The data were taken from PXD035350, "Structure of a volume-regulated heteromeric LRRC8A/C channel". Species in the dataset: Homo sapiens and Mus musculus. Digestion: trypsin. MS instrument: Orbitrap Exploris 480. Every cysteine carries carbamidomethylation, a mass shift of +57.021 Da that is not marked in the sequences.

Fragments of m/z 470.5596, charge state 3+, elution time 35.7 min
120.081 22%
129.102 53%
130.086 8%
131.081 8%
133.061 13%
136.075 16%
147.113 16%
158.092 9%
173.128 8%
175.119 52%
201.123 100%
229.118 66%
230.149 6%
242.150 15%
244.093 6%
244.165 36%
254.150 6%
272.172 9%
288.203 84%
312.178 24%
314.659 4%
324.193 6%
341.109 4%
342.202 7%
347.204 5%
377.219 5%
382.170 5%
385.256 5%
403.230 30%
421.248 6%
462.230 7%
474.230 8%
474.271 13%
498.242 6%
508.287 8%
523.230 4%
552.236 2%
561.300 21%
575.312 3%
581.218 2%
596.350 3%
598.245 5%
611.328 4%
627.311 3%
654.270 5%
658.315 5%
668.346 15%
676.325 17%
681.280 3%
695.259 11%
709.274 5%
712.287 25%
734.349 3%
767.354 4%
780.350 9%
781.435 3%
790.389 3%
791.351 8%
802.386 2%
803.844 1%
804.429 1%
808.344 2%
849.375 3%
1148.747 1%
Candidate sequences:
1) KTFNQDDSADLR - 99%
Modified residues: none
Formula: C58H92N18O23
Theoretical neutral mass: 1408.6583 Da
Backbone bonds with an ion: 9 of 11
Protein match: Microtubule cross-linking factor 1 (MTCL1, Q9Y4B5)
Residues: 495-506
Taxon: Homo sapiens
Marked peaks:
120.081 22% (immonium F)
129.102 53% (n/a)
130.086 8% (n/a)
131.081 8% (n/a)
133.061 13% (n/a)
136.075 16% (n/a)
147.113 16% (n/a)
158.092 9% (y1-NH3)
173.128 8% (n/a)
175.119 52% (y1)
201.123 100% (n/a)
229.118 66% (n/a)
230.149 6% (b2)
242.150 15% (n/a)
244.093 6% (n/a)
244.165 36% (n/a)
254.150 6% (n/a)
272.172 9% (n/a)
288.203 84% (y2)
312.178 24% (n/a)
314.659 4% (n/a)
324.193 6% (n/a)
341.109 4% (n/a)
342.202 7% (n/a)
347.204 5% (n/a)
377.219 5% (b3)
382.170 5% (n/a)
385.256 5% (n/a)
403.230 30% (y3)
421.248 6% (n/a)
462.230 7% (n/a)
474.230 8% (b4-NH3)
474.271 13% (y4)
498.242 6% (n/a)
508.287 8% (n/a)
523.230 4% (n/a)
552.236 2% (n/a)
561.300 21% (y5)
575.312 3% (n/a)
581.218 2% (n/a)
596.350 3% (n/a)
598.245 5% (n/a)
611.328 4% (n/a)
627.311 3% (n/a)
654.270 5% (n/a)
658.315 5% (y6-H2O)
668.346 15% (n/a)
676.325 17% (y6)
681.280 3% (n/a)
695.259 11% (n/a)
709.274 5% (n/a)
712.287 25% (n/a)
734.349 3% (b6)
767.354 4% (n/a)
780.350 9% (n/a)
781.435 3% (n/a)
790.389 3% (n/a)
791.351 8% (y7)
802.386 2% (n/a)
803.844 1% (n/a)
804.429 1% (n/a)
808.344 2% (n/a)
849.375 3% (b7)
1148.747 1% (n/a)